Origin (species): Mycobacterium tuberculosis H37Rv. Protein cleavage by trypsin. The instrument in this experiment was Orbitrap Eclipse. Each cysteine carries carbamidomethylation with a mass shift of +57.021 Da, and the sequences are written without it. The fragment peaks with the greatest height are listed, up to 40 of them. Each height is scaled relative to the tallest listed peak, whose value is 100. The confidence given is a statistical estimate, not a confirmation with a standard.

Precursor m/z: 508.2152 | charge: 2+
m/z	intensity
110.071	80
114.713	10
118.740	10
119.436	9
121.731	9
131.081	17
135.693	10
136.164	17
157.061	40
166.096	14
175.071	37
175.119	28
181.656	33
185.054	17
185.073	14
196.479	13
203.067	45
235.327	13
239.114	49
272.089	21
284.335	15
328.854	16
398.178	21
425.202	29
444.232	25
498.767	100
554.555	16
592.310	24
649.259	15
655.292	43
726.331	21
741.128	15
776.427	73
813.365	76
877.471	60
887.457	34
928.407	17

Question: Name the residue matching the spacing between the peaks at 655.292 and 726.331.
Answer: Gap 71.039: alanine (A), residue mass 71.037.

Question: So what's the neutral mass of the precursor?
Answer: (m/z − 1.00728) × 2 = 1014.416 Da.

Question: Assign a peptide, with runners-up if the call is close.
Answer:
1) SDSATEYDK (99%)

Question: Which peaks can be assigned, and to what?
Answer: 175.071 is a(2) | 185.054 is b(2)-H2O | 203.067 is b(2) | 272.089 is b(3)-H2O | 398.178 is y(7)-H2O²⁺ | 425.202 is y(3) | 655.292 is y(5) | 726.331 is y(6) | 813.365 is y(7)

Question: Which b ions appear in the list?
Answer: b2.

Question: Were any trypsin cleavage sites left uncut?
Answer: Zero.

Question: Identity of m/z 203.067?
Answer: The ion b(2) gives the peak at m/z 203.067; it corresponds to the first 2 residues (SD), charge 1+.

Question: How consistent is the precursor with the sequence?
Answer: The calculated value is m/z 508.2144, and the resulting error is +1.6 ppm.